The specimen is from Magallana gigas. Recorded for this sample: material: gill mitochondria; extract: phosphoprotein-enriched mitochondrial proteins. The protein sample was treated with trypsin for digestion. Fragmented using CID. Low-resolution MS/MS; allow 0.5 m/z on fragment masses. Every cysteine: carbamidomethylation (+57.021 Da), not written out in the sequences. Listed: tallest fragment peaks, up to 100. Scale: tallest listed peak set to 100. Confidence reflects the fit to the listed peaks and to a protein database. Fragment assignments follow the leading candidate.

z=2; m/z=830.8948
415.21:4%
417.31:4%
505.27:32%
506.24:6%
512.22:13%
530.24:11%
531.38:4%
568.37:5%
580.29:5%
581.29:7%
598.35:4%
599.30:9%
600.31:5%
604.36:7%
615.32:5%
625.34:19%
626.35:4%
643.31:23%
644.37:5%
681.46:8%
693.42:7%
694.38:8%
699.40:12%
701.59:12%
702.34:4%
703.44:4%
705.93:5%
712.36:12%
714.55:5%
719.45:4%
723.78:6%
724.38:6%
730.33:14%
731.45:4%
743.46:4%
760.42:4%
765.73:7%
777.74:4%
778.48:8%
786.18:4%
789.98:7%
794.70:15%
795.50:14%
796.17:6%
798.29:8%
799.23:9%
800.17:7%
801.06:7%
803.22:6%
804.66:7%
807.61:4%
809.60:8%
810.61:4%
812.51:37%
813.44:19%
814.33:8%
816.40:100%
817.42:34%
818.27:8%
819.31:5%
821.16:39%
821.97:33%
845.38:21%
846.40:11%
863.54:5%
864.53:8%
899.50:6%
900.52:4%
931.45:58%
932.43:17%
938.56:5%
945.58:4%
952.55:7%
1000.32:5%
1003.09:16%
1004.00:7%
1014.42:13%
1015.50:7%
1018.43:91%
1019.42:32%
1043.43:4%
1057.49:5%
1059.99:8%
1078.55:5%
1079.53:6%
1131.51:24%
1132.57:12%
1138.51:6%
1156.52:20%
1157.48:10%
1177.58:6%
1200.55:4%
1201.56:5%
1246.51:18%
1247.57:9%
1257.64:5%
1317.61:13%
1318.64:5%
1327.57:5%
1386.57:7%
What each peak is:
- 505.27: y4
- 604.36: y5
- 719.45: y6
- 816.40: y7
- 931.45: y8
- 1018.43: y9
- 1131.51: y10
- 1246.51: y11
- 1317.61: y12
- 415.21: b4
- 530.24: b5
- 643.31: b6
- 730.33: b7
- 845.38: b8
- 1057.49: b10
- 1156.52: b11
- 1257.64: b12
- 1386.57: b13
- 798.29: y7-H2O
- 512.22: b5-H2O
- 625.34: b6-H2O
- 712.36: b7-H2O
- 1138.51: b11-H2O
- 615.32: a6
- 506.24: y4 iso1
- 531.38: b5 iso1
- 626.35: b6-H2O iso1
- 644.37: b6 iso1
- 731.45: b7 iso1
- 817.42: y7 iso1
- 846.40: b8 iso1
- 932.43: y8 iso1
- 1019.42: y9 iso1
- 1132.57: y10 iso1
- 1157.48: b11 iso1
- 1247.57: y11 iso1
- 1318.64: y12 iso1
Sequences that fit:
1) LTEADLSDPDVTEQK (prob. 90%)
Modifications: none
Cleavages seen: 11 of 14
Protein match: Uncharacterized protein (A0A8W8LLD9)
Location: 200-214
Protein's organism: Magallana gigas
Residues whose order the peaks leave open: L1-E3, Q14-K15